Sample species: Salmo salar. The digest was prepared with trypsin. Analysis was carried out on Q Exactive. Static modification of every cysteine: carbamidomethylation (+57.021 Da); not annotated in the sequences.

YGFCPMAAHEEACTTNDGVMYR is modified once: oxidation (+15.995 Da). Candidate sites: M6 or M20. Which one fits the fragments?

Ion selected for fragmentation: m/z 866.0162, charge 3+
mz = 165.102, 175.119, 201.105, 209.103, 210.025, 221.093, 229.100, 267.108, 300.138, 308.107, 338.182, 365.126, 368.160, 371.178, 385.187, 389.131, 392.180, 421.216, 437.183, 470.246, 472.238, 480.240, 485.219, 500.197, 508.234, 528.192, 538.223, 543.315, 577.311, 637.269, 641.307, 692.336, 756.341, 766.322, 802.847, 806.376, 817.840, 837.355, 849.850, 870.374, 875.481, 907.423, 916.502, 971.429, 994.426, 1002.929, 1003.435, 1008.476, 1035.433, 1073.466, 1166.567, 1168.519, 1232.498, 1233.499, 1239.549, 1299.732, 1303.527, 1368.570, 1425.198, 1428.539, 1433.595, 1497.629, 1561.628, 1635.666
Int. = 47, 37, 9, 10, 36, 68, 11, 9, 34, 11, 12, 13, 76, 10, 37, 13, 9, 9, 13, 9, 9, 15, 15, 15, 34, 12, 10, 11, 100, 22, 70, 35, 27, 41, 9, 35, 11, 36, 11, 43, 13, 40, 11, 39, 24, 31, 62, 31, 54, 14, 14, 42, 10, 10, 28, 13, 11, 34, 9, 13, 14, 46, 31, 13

The peptide is YGFCPMAAHEEACTTNDGVM(+15.99)YR, with the modification on M20. M20, not M6, is consistent with y5 at 641.307, y7 at 870.374 and b9 at 1035.433.

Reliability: 0.99
Assigned peaks:
- 577.311: y5-CH4SO
- 368.160: b3
- 641.307: y5
- 221.093: b2
- 1035.433: b9
- 1497.629: y13-CH4SO
- 870.374: y7
- 907.423: y8-CH4SO
- 971.429: y8
- 175.119: y1
- 806.376: y7-CH4SO
- 692.336: y6-CH4SO
- 300.138: int(PMA)
- 508.234: int(PMAAH)
- 1561.628: y13
- 1008.476: y9-CH4SO
- 1239.549: y11-CH4SO
- 756.341: y6
- 500.197: a4
- 485.219: y3
- 389.131: int(CPM)
- 365.126: int(GFC)
- 338.182: y2
- 528.192: b4
- 849.850: y14++
- 1303.527: y11
- 371.178: int(PMAA)
- 1233.499: y10 isotope
- 1232.498: y10